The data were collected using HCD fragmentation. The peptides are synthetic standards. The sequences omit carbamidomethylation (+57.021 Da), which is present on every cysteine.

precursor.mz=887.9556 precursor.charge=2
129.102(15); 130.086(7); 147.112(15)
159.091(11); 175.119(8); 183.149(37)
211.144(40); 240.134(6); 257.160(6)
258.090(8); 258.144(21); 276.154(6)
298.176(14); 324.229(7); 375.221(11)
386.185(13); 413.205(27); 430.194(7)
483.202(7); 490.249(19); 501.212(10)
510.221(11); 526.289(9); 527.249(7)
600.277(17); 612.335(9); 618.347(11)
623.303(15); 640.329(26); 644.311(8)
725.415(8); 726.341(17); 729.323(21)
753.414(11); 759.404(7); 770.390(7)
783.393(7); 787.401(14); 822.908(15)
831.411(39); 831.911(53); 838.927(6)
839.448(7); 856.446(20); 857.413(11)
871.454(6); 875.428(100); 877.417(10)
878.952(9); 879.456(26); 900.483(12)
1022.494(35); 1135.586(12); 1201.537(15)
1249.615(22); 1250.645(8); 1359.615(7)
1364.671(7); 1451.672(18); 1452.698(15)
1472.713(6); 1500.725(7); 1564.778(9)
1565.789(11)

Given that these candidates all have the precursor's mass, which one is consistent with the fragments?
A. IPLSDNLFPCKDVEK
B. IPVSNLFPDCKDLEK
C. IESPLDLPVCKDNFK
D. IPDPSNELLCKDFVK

IPLSDNLFPCKDVEK, option A.

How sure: very strong
Marked peaks:
y1-H2O: 129.102
y1-NH3: 130.086
y1: 147.112
a2: 183.149
b2: 211.144
internal-PC: 258.090
y2-H2O: 258.144
y2: 276.154
internal-PLS: 298.176
b3: 324.229
y3: 375.221
internal-PCK: 386.185
internal-PLSD: 413.205
internal-LSDN: 430.194
y4: 490.249
internal-PCKD: 501.212
b5: 526.289
internal-PLSDN: 527.249
internal-PCKDV: 600.277
a6: 612.335
y5: 618.347
b6-NH3: 623.303
b6: 640.329
a7: 725.415
y12(2+): 726.341
internal-PCKDVE: 729.323
b7: 753.414
y14-NH3(2+): 822.908
y14(2+): 831.411
y14(2+) iso1: 831.911
y7-H2O: 857.413
y7: 875.428
precursor-H2O(2+): 878.952
precursor-NH3(2+): 879.456
b8: 900.483
y8: 1022.494
y9: 1135.586
y10: 1249.615
y11: 1364.671
y12: 1451.672
y13: 1564.778
y13 iso1: 1565.789